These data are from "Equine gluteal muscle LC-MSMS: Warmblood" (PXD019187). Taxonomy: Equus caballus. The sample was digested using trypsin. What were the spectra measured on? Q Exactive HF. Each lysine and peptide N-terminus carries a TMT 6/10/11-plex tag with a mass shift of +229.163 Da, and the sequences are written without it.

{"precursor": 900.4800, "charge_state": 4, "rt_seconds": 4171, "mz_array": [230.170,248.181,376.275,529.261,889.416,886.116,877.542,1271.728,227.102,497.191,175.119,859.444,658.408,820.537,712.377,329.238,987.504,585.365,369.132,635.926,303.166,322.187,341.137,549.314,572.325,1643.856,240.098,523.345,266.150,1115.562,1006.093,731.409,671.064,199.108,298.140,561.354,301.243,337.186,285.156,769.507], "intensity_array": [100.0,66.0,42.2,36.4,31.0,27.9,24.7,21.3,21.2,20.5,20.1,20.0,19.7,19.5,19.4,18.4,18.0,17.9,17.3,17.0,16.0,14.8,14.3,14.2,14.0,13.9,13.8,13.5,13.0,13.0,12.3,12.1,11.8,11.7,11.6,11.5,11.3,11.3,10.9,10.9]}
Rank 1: KTKPQPGITDQESEEQQQFYNIFR (confidence 90%)
Calculated monoisotopic mass: 3597.9036 Da; Error: -3.5 ppm; Cleavages seen: 11 of 23; Species: Equus caballus; Measured neutral mass: 3597.891 Da; Order not shown by the fragments: K1-Q5, P6-I8, T9-D10, Q11-E12, S13-Q16, N21-I22
What each peak is: 175.12 y1, 322.19 y2, 549.31 y4, 712.38 y5, 859.44 y6, 987.50 y7, 1115.56 y8, 635.93 b5^2, 769.51 b8^2, 877.54 b10^2, 585.37 b10^3, 1006.09 b12^2, 671.06 b12^3, 230.17 cleaved tag